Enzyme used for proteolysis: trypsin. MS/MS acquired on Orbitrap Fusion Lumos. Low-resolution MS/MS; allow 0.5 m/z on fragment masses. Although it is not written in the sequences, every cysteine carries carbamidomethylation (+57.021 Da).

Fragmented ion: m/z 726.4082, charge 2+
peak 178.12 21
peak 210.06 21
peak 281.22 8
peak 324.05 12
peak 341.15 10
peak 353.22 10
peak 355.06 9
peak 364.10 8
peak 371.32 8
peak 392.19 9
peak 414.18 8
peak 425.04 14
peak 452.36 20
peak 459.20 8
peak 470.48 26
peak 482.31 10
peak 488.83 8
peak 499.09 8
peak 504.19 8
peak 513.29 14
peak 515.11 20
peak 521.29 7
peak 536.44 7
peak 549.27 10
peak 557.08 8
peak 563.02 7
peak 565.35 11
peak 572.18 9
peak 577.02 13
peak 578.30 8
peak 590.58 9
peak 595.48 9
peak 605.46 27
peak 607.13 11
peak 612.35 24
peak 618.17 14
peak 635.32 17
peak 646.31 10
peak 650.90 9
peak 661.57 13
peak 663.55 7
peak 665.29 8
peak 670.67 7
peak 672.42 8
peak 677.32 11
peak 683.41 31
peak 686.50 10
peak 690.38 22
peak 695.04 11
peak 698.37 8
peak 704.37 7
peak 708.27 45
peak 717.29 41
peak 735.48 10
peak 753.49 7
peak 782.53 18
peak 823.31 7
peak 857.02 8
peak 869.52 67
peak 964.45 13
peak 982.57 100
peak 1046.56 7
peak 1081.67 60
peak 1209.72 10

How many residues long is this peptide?
Residue count: 14.

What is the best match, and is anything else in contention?
1) ELKVISVAGYSGTK: 99%

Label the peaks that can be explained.
982.57 -> y10 | 869.52 -> y9 | 1081.67 -> y11 | 717.29 -> parent-H2O++ | 683.41 -> y7 | 605.46 -> y12++ | 470.48 -> b4 | 612.35 -> y6 | 452.36 -> b4-H2O | 782.53 -> y8 | 565.35 -> b5-H2O | 1209.72 -> y12 | 353.22 -> b3-H2O | 392.19 -> y4 | 371.32 -> b3 | 670.67 -> b6